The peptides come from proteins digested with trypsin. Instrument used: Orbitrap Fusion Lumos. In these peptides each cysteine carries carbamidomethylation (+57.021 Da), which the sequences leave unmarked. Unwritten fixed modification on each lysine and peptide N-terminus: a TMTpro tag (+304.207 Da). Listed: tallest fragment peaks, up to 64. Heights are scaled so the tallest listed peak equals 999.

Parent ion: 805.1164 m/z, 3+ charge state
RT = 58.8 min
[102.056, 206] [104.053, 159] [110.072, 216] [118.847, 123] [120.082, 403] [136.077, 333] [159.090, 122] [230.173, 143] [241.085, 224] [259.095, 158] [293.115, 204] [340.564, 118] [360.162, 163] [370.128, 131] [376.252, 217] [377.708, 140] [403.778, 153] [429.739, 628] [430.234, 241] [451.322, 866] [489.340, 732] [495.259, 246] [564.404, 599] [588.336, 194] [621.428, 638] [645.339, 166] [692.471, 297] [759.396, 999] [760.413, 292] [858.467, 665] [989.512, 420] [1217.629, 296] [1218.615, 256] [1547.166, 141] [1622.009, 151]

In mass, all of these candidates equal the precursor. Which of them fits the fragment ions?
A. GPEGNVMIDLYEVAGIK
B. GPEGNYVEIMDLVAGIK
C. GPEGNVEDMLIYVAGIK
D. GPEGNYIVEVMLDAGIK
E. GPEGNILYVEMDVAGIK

A
Matched b and y ion counts: 9 for A, 6 for B, 7 for C, 6 for D and 6 for E.

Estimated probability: 99%
Peak annotations:
  451.322 y1
  564.404 y2
  621.428 y3
  692.471 y4
  588.336 b3
  759.396 b5
  858.467 b6
  989.512 b7
  1217.629 b9
  293.115 int. YE
  360.162 int. MID
  102.056 immonium E
  104.053 immonium M
  136.077 immonium Y